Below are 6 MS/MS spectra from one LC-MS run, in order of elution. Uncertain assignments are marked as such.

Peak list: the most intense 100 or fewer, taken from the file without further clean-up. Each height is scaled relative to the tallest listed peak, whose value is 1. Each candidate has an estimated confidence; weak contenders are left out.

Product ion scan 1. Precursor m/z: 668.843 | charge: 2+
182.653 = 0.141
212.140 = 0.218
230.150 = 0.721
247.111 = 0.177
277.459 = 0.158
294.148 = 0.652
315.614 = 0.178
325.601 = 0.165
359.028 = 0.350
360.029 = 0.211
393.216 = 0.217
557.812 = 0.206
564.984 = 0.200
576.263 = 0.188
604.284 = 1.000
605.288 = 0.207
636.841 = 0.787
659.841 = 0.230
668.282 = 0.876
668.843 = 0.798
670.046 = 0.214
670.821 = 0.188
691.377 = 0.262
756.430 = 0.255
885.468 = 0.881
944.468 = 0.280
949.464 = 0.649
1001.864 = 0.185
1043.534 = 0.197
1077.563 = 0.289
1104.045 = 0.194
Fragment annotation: 885.47 is y8-CH4SO, 668.84 is precursor(2+), 636.84 is precursor-CH4SO(2+), 230.15 is y2-CH4SO, 294.15 is y2, 949.46 is y8, 1077.56 is y9, 944.47 is b9, 691.38 is y6, 659.84 is precursor-H2O(2+), 393.22 is y3, 1043.53 is b10
Potential peptides: {"SATKEEINAVM(+15.99)K": "fairly confident, 90%"}
Matched intensity: 53%
Protein: Glyceraldehyde-3-phosphate dehydrogenase (gapA, Q8KCE2)
Residues: 252-263
Protein's organism: Chlorobaculum tepidum
Observed mass: 1335.671 Da

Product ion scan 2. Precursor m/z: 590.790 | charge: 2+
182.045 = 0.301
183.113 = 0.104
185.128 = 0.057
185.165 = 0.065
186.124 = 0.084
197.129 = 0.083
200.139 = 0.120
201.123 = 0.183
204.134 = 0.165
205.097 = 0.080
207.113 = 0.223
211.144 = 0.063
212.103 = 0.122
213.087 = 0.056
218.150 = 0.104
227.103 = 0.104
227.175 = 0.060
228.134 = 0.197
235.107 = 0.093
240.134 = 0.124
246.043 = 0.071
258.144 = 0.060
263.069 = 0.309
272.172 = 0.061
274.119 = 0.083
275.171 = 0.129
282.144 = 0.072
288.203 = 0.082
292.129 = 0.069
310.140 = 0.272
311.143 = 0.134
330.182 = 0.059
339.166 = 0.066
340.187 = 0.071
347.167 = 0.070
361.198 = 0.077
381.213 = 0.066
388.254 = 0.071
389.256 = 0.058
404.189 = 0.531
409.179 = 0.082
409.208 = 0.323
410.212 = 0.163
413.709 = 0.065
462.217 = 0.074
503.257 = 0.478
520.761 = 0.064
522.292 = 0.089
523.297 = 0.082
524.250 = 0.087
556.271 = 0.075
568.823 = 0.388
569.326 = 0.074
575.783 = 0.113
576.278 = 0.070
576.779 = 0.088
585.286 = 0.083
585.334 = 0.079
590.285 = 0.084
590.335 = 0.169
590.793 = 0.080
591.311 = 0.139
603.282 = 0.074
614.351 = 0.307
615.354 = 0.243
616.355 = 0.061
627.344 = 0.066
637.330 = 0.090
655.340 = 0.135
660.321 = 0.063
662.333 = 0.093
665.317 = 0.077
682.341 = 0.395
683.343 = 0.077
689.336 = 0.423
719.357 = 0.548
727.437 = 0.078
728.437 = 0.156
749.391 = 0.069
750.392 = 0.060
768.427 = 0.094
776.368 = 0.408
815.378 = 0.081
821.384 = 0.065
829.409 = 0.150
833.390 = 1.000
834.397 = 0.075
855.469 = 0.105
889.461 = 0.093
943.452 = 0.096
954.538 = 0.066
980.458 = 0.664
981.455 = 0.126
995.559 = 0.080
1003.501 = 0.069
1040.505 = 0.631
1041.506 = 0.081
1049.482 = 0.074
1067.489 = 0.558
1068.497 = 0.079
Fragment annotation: 833.39 is y8, 980.46 is y9, 1067.49 is y10, 404.19 is y4, 503.26 is y5, 689.34 is y6, 776.37 is y7, 201.12 is b2, 981.46 is y9 M+1, 183.11 is b2-H2O, 274.12 is int SFG-H2O, 815.38 is y8-H2O, 590.79 is precursor(2+), 1068.50 is y10 M+1, 834.40 is y8 M+1, 1049.48 is y10-H2O, 347.17 is y3, 292.13 is int SFG, 330.18 is b3-H2O
Potential peptides: {"LSFGSWVGGDR": "confident, 99%"}
Matched intensity: 33%
Protein: Phosphoenolpyruvate carboxylase (ppc, Q8KBZ2)
Residues: 239-249
Protein's organism: Chlorobaculum tepidum
Observed mass: 1179.565 Da
Further peaks fit a co-eluting peptide: DM(+15.99)LNIQPNFPSHWR/3 at m/z 590.95, with 263.07 is b2, 361.20 is y2, 585.29 is y4, 603.28 is b5, 682.34 is y5, 829.41 is y6, 943.45 is y7, 1040.51 is y8

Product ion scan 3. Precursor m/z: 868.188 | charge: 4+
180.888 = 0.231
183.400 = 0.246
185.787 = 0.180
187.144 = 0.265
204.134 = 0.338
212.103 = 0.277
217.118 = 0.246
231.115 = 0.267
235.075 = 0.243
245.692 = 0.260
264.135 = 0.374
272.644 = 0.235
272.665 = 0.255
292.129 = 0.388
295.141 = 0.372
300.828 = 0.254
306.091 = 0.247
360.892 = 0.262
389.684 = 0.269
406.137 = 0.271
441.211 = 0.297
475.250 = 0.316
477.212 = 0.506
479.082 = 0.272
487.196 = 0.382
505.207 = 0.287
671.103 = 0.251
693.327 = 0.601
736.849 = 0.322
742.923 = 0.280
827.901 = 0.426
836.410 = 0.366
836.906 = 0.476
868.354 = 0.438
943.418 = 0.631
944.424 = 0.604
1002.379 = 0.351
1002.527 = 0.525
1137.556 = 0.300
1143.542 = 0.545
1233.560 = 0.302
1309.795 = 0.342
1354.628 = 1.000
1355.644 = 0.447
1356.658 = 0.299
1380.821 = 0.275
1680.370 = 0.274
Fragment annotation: 1354.63 is y13, 943.42 is y9, 944.42 is y9 M+1, 693.33 is y7, 1143.54 is y11, 836.91 is b15-NH3(2+), 292.13 is b2, 264.14 is a2, 836.41 is b15-H2O(2+), 204.13 is y2, 736.85 is b13-NH3(2+), 475.25 is y5, 212.10 is int PN
Potential peptides: {"QYIAANHKLDGYDVTLLTVPNTVSYSMGVDGK": "tentative, 60%"}
Observed mass: 3468.723 Da

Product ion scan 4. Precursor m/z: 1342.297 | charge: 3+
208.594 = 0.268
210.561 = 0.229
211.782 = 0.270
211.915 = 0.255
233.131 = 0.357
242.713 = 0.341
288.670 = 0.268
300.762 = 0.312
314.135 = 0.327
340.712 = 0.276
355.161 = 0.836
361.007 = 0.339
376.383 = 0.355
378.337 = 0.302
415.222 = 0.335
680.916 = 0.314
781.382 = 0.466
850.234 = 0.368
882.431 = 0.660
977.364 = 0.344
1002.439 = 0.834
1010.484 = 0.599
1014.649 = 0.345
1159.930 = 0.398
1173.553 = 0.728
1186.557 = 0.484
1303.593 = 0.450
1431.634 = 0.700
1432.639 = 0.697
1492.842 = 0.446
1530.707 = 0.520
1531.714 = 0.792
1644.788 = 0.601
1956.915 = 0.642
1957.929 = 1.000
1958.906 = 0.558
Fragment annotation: 1957.93 is y17 M+1, 355.16 is int PGAE, 1002.44 is b8, 1531.71 is y13 M+1, 1173.55 is y10, 1431.63 is y12, 1432.64 is y12 M+1, 882.43 is y8, 1956.92 is y17, 1010.48 is y9, 1530.71 is y13, 1186.56 is b10, 781.38 is y7, 233.13 is a2, 415.22 is int EAIT, 314.14 is int PDT
Potential peptides: {"M(+15.99)LDVNFHEAITQIDAPGAEPDTIVEEYQTGYTLGDR": "fairly confident, 90%"}
Matched intensity: 59%
Protein: Protein GrpE (grpE, Q8KCD7)
Residues: 148-183
Protein's organism: Chlorobaculum tepidum
Observed mass: 4023.869 Da

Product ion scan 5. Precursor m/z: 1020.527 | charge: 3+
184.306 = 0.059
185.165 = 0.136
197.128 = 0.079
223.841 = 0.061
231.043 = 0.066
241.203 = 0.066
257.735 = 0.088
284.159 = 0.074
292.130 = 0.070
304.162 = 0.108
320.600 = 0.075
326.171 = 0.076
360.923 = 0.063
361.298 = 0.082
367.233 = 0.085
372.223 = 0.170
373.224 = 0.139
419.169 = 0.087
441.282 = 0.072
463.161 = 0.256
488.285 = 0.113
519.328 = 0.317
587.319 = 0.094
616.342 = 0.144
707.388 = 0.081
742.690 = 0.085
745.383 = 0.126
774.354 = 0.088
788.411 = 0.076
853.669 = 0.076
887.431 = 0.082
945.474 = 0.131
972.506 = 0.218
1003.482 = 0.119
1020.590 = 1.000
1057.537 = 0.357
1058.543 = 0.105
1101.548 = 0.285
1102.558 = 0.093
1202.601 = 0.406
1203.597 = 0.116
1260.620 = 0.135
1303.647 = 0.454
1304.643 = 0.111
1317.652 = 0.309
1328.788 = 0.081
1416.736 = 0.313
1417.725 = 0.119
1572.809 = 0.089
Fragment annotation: 1303.65 is y11, 1202.60 is y10, 1057.54 is b11, 1416.74 is y12, 1101.55 is y9, 972.51 is y8, 616.34 is y5, 745.38 is y6, 1203.60 is y10 M+1, 488.29 is y4, 1304.64 is y11 M+1, 304.16 is y2, 1058.54 is b11 M+1, 587.32 is int PVSFGV, 1102.56 is y9 M+1, 1572.81 is y14, 197.13 is int PV, 284.16 is int PVS, 292.13 is int SFG
Potential peptides: {"GIAQVGM(+15.99)EAAIPVSFGVLTTENLEQAIER": "fairly confident, 90%"}
Matched intensity: 44%
Protein: 6,7-dimethyl-8-ribityllumazine synthase (ribH, Q8KAW4)
Residues: 101-129
Protein's organism: Chlorobaculum tepidum
Observed mass: 3058.559 Da

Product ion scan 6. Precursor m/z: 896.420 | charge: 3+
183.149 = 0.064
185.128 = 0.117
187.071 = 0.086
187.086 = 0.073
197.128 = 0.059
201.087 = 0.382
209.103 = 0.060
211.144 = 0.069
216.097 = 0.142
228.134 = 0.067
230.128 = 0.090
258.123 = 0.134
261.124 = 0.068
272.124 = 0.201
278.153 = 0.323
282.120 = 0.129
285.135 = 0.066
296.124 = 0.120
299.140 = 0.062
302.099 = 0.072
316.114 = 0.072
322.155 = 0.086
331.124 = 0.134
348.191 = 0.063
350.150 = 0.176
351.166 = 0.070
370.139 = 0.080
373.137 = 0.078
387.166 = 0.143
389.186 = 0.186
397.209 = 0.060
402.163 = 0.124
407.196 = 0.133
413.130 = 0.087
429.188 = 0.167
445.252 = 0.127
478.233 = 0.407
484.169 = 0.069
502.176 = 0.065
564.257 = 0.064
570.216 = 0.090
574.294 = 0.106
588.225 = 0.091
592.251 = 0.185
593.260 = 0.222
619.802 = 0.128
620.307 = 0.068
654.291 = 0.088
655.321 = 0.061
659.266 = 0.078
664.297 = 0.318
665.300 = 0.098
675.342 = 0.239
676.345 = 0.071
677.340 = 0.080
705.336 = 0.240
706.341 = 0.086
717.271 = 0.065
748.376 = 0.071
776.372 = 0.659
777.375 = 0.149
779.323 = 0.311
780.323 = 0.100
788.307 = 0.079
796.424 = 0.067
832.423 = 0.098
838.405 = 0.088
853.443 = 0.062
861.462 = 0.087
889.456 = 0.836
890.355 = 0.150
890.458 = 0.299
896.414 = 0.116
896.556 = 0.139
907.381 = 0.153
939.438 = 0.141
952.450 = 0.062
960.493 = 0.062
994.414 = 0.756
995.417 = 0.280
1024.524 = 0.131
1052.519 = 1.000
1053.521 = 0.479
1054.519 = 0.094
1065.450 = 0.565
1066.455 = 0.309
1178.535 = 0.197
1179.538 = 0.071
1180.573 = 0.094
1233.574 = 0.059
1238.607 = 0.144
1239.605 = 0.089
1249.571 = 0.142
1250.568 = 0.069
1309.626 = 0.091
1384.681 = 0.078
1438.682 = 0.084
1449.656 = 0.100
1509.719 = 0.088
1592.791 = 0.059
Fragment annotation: 1052.52 is b9, 889.46 is b8, 994.41 is y9, 776.37 is b7, 1065.45 is y10, 1053.52 is b9 M+1, 478.23 is y4, 201.09 is int AE, 278.15 is y2, 664.30 is y6, 779.32 is y7, 1066.46 is y10 M+1, 890.46 is b8 M+1, 995.42 is y9 M+1, 705.34 is b6, 593.26 is y5, 272.12 is int AEA, 1178.54 is y11, 389.19 is y3-H2O, 592.25 is b5, 350.15 is int YW, 429.19 is b4, 907.38 is y8, 890.36 is y8-NH3, 777.38 is b7 M+1, 1238.61 is b10, 387.17 is int WAE, 216.10 is int SQ, 1249.57 is y12, 258.12 is int WA, 331.12 is int SQD, 407.20 is y3, 1024.52 is a9, 282.12 is b3, 619.80 is b10(2+), 402.16 is int ASQD, 185.13 is int LA, 896.41 is precursor(3+), 780.32 is y7 M+1, 1449.66 is y14, 665.30 is y6 M+1, 1054.52 is b9 M+2, 1309.63 is b11, 230.13 is int WA-CO, 1239.61 is b10 M+1, 1509.72 is b13, 861.46 is a8, 322.16 is int YW-CO, 706.34 is b6 M+1, 187.07 is int DA, 1438.68 is b12, 677.34 is a6, 373.14 is int DADA, 302.10 is int DAD, 316.11 is int DAE, 1179.54 is y11 M+1, 748.38 is a7, 1250.57 is y12 M+1, 620.31 is b10(2+) M+1, 261.12 is y2-NH3, 285.14 is int HF, 564.26 is a5, 348.19 is int YLA, 655.32 is b11(2+)
Potential peptides: {"GSHFYLALYWAEALASQDADAEMK": "confident, 99%"}
Matched intensity: 81%
Protein: Isocitrate dehydrogenase [NADP] (icd, Q8KFH5)
Residues: 659-682
Protein's organism: Chlorobaculum tepidum
Observed mass: 2686.238 Da

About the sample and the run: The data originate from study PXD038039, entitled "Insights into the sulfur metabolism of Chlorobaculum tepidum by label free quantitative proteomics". Sampled organism(s): Chlorobaculum tepidum TLS. Experimental condition: material: whole cell lysate; time: 40 hours post incubation. The protease used was trypsin. The data were collected using HCD fragmentation.